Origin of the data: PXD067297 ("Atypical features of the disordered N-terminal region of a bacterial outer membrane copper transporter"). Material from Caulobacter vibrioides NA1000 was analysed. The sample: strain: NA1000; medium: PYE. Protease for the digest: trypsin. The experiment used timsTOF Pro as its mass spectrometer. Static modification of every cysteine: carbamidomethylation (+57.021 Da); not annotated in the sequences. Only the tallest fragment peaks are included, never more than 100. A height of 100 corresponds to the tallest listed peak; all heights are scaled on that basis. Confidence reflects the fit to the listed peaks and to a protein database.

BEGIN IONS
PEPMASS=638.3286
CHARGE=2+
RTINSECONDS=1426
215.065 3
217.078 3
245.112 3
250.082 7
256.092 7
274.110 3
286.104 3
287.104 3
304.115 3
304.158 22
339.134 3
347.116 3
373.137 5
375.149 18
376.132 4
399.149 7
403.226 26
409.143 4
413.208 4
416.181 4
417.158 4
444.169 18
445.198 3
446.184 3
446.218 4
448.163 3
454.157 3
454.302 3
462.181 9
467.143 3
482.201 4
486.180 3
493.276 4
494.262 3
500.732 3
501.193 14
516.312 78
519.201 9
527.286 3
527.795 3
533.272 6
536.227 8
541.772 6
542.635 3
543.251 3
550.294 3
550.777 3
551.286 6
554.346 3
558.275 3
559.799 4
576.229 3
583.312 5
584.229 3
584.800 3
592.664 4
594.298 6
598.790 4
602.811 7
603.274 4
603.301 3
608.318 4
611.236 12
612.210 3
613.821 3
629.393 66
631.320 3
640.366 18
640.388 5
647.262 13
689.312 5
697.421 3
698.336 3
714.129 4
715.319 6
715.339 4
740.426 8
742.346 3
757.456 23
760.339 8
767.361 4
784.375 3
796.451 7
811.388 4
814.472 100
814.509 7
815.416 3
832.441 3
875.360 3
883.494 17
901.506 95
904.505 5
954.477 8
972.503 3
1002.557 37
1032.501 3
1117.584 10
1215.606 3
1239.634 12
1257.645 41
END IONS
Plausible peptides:
1. ASDTSGQILVER, probability 0.99
Elemental formula: C52H90N16O21; Mass error: -3.1 ppm; Source protein: Molybdenum cofactor biosynthesis protein B (moaB, A0A0H3C3L0); Position in protein: 34-45; Termini: one end was not made by the enzyme
Fragment annotation:
304.16  y2 +ER
403.23  y3 +V
516.31  y4 +L
629.39  y5 +I
757.46  y6 +Q
814.47  y7 +G
901.51  y8 +S
1002.56  y9 +T
1117.58  y10 +D
602.81  y11++ +S
375.15  b4
462.18  b5 +S
519.20  b6 +G
647.26  b7 +Q
760.34  b8 +I
972.50  b10 +LV
740.43  y6-NH3
796.45  y7-H2O
883.49  y8-H2O
493.28  y9-NH3++
550.29  y10-H2O++
550.78  y10-NH3++
594.30  y11-NH3++
256.09  b3-H2O
444.17  b5-H2O
501.19  b6-H2O
742.35  b8-H2O
954.48  b10-H2O
286.10  internal SDT-H2O
304.12  internal SDT
454.30  internal QILV